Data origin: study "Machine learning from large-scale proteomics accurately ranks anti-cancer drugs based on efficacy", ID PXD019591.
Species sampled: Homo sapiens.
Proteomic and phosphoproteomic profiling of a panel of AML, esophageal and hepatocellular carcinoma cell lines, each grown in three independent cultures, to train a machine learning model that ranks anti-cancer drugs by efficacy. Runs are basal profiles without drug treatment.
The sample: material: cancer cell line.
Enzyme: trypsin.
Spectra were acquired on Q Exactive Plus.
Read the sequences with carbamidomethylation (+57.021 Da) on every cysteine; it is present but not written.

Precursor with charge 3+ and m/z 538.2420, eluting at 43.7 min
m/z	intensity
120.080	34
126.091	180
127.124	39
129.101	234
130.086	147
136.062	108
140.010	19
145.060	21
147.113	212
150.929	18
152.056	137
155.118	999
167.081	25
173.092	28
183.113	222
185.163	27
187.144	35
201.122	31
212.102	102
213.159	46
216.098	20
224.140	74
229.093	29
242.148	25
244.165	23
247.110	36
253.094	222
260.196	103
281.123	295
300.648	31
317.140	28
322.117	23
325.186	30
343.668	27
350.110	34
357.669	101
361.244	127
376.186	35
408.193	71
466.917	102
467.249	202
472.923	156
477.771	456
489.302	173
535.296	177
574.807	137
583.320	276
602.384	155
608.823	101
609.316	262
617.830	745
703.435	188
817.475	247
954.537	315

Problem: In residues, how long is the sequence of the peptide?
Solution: 13 residues long.

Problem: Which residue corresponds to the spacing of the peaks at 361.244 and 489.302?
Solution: It works out to 128.058, which fits glutamine (Q) (residue mass 128.059).

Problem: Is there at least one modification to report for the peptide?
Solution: Yes, namely phosphorylation on S1 and phosphorylation on S3.

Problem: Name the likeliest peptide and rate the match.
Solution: S(+79.97)LS(+79.97)PNHNTLQTLK
Confidence in the match: 99%

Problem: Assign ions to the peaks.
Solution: 129.10 y(1)-H2O | 130.09 y(1)-NH3 | 140.01 a(1) | 147.11 y(1) | 183.11 b(2)-H3PO4 | 212.10 int PN | 216.10 int NT | 242.15 int LQ | 253.09 a(2) | 260.20 y(2) | 350.11 b(3)-H3PO4 | 361.24 y(3) | 477.77 y(8)++ | 489.30 y(4) | 574.81 y(10)-NH3++ | 583.32 y(10)++ | 602.38 y(5) | 617.83 y(11)-H3PO4++ | 703.44 y(6) | 817.48 y(7) | 954.54 y(8)

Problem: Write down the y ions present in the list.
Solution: y1, y2, y3, y4, y5, y6, y7, y8 and y10.

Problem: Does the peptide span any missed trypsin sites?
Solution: There are none.